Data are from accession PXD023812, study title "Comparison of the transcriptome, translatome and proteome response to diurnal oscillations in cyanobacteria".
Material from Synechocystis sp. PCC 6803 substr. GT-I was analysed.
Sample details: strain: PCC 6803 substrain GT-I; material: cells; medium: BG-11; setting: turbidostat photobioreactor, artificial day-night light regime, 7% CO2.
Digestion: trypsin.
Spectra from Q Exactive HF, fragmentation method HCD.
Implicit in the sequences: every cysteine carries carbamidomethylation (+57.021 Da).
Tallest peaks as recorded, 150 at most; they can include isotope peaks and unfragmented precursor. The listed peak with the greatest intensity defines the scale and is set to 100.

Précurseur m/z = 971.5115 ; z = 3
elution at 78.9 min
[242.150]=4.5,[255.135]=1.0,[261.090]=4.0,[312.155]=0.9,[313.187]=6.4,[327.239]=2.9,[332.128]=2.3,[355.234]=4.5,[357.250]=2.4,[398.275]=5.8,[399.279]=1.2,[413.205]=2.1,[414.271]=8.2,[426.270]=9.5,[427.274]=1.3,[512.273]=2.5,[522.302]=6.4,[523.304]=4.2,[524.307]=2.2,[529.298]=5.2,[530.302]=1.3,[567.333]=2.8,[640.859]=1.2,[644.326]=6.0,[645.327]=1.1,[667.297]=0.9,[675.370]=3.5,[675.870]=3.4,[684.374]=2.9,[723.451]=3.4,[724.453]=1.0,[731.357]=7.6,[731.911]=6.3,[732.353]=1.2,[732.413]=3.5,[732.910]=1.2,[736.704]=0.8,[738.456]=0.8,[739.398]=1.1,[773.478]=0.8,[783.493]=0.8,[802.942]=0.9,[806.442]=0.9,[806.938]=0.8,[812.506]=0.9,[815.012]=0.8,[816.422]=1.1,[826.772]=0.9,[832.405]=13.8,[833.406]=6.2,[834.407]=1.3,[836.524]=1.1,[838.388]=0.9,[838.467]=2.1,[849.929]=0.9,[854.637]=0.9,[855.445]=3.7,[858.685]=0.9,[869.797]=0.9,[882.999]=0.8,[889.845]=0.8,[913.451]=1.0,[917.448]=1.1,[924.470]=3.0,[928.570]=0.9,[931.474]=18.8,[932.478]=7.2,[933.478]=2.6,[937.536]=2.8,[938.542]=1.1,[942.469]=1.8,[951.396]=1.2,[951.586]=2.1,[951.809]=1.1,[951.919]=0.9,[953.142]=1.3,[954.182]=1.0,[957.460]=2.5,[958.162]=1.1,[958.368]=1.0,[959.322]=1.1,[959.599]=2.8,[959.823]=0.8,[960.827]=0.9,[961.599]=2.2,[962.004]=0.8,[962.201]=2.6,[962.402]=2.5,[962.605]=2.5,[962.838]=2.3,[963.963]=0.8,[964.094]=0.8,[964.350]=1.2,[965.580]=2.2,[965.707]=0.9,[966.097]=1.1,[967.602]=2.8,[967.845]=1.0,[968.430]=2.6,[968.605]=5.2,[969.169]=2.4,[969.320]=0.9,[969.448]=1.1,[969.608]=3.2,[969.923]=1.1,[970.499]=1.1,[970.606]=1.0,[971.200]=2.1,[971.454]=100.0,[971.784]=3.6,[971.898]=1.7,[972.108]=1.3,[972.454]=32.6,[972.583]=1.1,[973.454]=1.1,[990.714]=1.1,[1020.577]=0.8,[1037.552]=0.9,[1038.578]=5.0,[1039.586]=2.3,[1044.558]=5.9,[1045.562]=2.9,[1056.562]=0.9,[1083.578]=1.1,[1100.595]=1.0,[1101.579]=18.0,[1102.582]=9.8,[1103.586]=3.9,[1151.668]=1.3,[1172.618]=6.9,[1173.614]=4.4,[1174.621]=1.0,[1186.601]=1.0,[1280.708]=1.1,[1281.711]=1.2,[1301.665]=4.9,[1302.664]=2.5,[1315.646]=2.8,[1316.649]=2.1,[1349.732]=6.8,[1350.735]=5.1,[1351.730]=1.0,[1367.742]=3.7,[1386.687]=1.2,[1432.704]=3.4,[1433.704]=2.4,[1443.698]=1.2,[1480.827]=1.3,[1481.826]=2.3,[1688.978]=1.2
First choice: LAGLAPN[Deamidated]TVVTLESLMEAGIVTSN[Deamidated]DGPLK, 95%
Precursor error: +0.9 ppm; Share of listed intensity explained: 45%; Bonds covered: 22 of 28; Source protein: Large ribosomal subunit protein uL15 (rplO, P73303); Location: 83-111; Protein's organism: Synechocystis sp.; Measured neutral mass: 2911.513 Da
Annotation:
- 242.150: b(3)+
- 261.090: internal ME
- 313.187: internal AGLA
- 327.239: a(4)+
- 332.128: internal MEA
- 355.234: b(4)+
- 357.250: y(3)+
- 398.275: a(5)+
- 399.279: a(5)+ isotope
- 413.205: internal PN[Deamidated]TV
- 414.271: y(4)+
- 426.270: b(5)+
- 427.274: b(5)+ isotope
- 512.273: y(5)-NH3+
- 529.298: y(5)+
- 530.302: y(5)+ isotope
- 644.326: y(6)+
- 645.327: y(6)+ isotope
- 731.357: y(7)+
- 739.398: b(8)+
- 832.405: y(8)+
- 833.406: y(8)+ isotope
- 834.407: y(8)+ 2nd isotope
- 838.467: b(9)+
- 931.474: y(9)+
- 932.478: y(9)+ isotope
- 933.478: y(9)+ 2nd isotope
- 937.536: b(10)+
- 938.542: b(10)+ isotope
- 1020.577: b(11)-H2O+
- 1038.578: b(11)+
- 1039.586: b(11)+ isotope
- 1044.558: y(10)+
- 1045.562: y(10)+ isotope
- 1083.578: y(11)-H2O+
- 1101.579: y(11)+
- 1102.582: y(11)+ isotope
- 1103.586: y(11)+ 2nd isotope
- 1151.668: b(12)+
- 1172.618: y(12)+
- 1173.614: y(12)+ isotope
- 1174.621: y(12)+ 2nd isotope
- 1186.601: y(23)-H2O++
- 1280.708: b(13)+
- 1281.711: b(13)+ isotope
- 1301.665: y(13)+
- 1302.664: y(13)+ isotope
- 1349.732: b(14)-H2O+
- 1350.735: b(14)-H2O+ isotope
- 1351.730: b(14)-H2O+ 2nd isotope
- 1367.742: b(14)+
- 1432.704: y(14)+
- 1433.704: y(14)+ isotope
- 1480.827: b(15)+
- 1481.826: b(15)+ isotope